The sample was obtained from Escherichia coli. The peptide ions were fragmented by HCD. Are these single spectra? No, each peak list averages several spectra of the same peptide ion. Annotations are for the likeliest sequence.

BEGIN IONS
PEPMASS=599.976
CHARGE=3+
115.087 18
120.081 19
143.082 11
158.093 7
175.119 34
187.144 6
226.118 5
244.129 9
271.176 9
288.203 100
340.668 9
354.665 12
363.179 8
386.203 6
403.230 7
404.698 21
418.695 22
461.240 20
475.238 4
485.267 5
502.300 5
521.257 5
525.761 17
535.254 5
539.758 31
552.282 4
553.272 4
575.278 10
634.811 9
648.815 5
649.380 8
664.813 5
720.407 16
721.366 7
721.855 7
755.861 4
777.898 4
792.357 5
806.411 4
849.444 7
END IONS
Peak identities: y1 at 175.119, y2 at 288.203, y3 at 403.230, y4 at 502.300, y5 at 649.380, y6 at 720.407, y7 at 849.444, y11++ at 664.813, y12++ at 721.366, y13++ at 777.898, b2 at 143.082, b3 at 244.129, y1-NH3 at 158.093, y2-NH3 at 271.176, y3-NH3 at 386.203, y4-NH3 at 485.267, b3-H2O at 226.118, a2 at 115.087, int. LEAF at 461.240, immonium F at 120.081, y12++ iso1 at 721.855
First choice: AATILAEQLEAFVDLR + a potassium ion in place of a proton (+37.956 Da) (site open)
Conf.: confident
Runners-up: none in contention